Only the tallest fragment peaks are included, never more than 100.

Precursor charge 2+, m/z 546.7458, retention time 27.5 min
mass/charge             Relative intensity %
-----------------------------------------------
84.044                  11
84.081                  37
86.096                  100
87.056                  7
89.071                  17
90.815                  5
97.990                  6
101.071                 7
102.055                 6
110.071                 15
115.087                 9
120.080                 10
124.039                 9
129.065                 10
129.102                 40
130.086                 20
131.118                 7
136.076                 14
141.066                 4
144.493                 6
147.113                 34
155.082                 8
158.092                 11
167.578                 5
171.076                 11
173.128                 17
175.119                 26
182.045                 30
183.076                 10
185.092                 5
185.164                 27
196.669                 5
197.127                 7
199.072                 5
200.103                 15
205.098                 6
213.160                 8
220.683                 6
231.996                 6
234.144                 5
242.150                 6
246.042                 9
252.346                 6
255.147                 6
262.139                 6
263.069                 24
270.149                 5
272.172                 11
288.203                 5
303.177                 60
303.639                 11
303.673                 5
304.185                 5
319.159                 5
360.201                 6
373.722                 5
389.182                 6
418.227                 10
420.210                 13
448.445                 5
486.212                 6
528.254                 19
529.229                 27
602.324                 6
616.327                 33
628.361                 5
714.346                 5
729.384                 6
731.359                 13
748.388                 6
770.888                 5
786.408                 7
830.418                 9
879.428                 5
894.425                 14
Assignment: DM[Oxidation]VDPVTGDK
Assignment confidence: 99%
Chemical formula: C44H73N11O19S
Monoisotopic mass: 1091.4805 Da
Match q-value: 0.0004
From protein: Nitric oxide synthase-interacting protein (NOSIP, Q9Y314)
Position in protein: 258-267
Fragment ions: 147.113: y1, 262.139: y2, 319.159: y3, 420.210: y4, 616.327: y6, 731.359: y7, 830.418: y8, 263.069: b2, 129.102: y1-H2O, 130.086: y1-NH3, 199.072: b2-CH4SO, 84.081: immonium K-NH3

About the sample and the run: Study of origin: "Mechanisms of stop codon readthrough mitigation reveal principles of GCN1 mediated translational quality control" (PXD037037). Organisms in this study: Caenorhabditis elegans and Homo sapiens. Protein digestion was performed with trypsin. Instrument and fragmentation method: Q Exactive HF, HCD.